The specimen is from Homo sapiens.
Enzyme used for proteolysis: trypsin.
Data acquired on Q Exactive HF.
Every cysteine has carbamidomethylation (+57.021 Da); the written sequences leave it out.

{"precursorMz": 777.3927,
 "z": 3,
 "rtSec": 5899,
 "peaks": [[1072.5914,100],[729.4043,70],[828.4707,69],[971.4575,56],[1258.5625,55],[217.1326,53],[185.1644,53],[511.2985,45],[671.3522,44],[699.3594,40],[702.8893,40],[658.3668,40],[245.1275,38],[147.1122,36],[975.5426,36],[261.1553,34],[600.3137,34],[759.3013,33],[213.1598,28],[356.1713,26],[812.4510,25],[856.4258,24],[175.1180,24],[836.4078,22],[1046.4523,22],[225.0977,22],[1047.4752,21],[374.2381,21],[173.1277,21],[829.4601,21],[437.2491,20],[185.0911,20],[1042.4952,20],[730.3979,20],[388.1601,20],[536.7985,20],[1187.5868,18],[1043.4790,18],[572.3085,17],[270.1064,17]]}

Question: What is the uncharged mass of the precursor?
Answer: 2329.156 Da; that is (m/z − 1.00728) times 3.

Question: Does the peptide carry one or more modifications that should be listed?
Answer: No.

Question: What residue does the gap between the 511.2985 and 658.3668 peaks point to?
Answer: Taking the difference yields 147.0683, in agreement with phenylalanine (F), residue mass 147.0684.

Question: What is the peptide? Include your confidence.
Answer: VISHYAGQDATDPFVAFHINK (confidence 99%)

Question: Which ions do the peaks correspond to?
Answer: y1 = 147.1122; a2 = 185.1644; b2 = 213.1598; int. PF-CO = 217.1326; int. SH = 225.0977; int. PF = 245.1275; y2 = 261.1553; int. AFH = 356.1713; y3 = 374.2381; int. SHY = 388.1601; b4 = 437.2491; y4 = 511.2985; y9 2+ = 536.7985; b5 = 600.3137; y5 = 658.3668; b6 = 671.3522; int. PFVAFH = 699.3594; y6 = 729.4043; y7 = 828.4707; b8 = 856.4258; b9 = 971.4575; y8 = 975.5426; b10 = 1042.4952; y9 = 1072.5914; b12 = 1258.5625

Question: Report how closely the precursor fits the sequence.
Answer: m/z calculated: 777.3903. Resulting error: +3.1 ppm.

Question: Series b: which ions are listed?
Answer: b2, b4, b5, b6, b8, b9, b10 and b12.